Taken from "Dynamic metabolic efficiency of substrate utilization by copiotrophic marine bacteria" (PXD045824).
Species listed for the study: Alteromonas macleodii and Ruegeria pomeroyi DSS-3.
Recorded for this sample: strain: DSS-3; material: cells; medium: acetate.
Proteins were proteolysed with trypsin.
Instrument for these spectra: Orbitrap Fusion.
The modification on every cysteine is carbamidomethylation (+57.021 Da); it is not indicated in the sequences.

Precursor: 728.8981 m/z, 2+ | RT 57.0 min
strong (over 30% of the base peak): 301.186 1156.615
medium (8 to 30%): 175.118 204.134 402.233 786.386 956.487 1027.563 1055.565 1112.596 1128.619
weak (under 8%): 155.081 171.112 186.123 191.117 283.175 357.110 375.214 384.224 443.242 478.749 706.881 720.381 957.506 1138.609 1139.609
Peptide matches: {"AFRPGQEVAVTPGK": 0.90}
Mods: none; Formula: C65H105N19O19; Theoretical neutral mass: 1455.7834 Da; Precursor error: -1.2 ppm; Explained intensity: 87%; From protein: Poly(3-hydroxyalkanoate) polymerase family protein (SPO0112, Q5LWS0); Residues: 234-247; Precursor neutral mass: 1455.782 Da; Order taken from the database: A1-R3, P4-E7, V8-A9, G13-K14
Interpreted peaks:
int PG 155.081
int VA 171.112
y2-H2O+ 186.123
a2+ 191.117
y2+ 204.134
y3-H2O+ 283.175
y3+ 301.186
b3+ 375.214
y4-H2O+ 384.224
y4+ 402.233
b9++ 478.749
parent-NH3++ 720.381
b7+ 786.386
b9+ 956.487
a10+ 1027.563
b10+ 1055.565
a11+ 1128.619
b11-H2O+ 1138.609
b11-H2O+ M+1 1139.609
b11+ 1156.615